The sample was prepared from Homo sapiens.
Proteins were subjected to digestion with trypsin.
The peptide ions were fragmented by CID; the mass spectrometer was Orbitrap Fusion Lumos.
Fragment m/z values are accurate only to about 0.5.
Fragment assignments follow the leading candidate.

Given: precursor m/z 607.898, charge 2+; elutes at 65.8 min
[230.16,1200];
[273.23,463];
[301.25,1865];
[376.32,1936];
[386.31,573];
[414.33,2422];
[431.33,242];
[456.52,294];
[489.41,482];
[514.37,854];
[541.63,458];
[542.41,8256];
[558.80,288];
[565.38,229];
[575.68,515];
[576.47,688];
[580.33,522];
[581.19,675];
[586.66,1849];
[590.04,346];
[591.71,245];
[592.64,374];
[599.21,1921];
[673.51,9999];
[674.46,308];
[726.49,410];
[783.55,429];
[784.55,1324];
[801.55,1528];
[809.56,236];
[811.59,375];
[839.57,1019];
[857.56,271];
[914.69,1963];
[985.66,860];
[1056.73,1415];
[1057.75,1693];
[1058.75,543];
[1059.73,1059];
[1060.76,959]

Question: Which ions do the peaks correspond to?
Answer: 376.32 (y1 +K[+229.1629]), 489.41 (y2 +I), 576.47 (y3 +S), 673.51 (y4 +P), 801.55 (y5 +Q), 914.69 (y6 +L), 301.25 (b1 +[+229.1629]-A), 414.33 (b2 +L), 542.41 (b3 +Q), 726.49 (b5 +PS), 839.57 (b6 +I), 783.55 (y5-H2O), 784.55 (y5-NH3), 273.23 (a1), 386.31 (a2), 514.37 (a3), 811.59 (a6), 599.21 (precursor-H2O++), 674.46 (y4 isotope)

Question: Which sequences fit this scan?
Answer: [+229.1629]-ALQPSIK[+229.1629] (firm, 99%)

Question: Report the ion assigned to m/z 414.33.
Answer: The ion b2 accounts for m/z 414.33: the first 2 residues (AL), charge 1+.

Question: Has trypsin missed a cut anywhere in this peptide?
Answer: It has none.

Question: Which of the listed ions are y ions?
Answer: y1, y2, y3, y4, y5 and y6.